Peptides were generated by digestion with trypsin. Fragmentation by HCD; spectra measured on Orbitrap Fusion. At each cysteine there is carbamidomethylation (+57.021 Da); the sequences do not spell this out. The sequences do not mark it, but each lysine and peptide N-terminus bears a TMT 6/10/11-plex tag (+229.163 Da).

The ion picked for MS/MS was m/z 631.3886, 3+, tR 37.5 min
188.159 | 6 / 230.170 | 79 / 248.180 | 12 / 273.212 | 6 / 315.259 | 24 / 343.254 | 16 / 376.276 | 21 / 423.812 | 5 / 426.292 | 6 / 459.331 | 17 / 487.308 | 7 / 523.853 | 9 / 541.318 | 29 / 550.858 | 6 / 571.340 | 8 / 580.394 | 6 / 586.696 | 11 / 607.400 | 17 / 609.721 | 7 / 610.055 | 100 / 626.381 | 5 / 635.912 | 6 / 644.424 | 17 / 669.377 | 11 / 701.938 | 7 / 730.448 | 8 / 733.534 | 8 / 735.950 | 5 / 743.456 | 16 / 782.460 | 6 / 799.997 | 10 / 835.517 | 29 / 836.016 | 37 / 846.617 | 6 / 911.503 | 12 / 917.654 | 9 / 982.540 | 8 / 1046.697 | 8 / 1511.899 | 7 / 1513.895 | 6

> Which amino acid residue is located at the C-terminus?
K, lysine.

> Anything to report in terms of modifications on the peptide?
Yes. On the peptide: oxidation on M2.

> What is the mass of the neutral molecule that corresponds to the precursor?
1891.144 Da, calculated as (m/z − 1.00728) × 3.

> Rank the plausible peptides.
LM[Oxidation]DQLEALKK
P(correct): 0.99

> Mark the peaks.
- 376.276: y1
- 733.534: y2
- 846.617: y3
- 423.812: y3²⁺
- 917.654: y4
- 459.331: y4²⁺
- 1046.697: y5
- 523.853: y5²⁺
- 580.394: y6²⁺
- 644.424: y7²⁺
- 701.938: y8²⁺
- 343.254: b1
- 635.912: y7-NH3²⁺
- 426.292: b2-CH4SO
- 541.318: b3-CH4SO
- 669.377: b4-CH4SO
- 782.460: b5-CH4SO
- 911.503: b6-CH4SO
- 982.540: b7-CH4SO
- 315.259: a1
- 610.055: parent-CH4SO³⁺
- 230.170: intact tag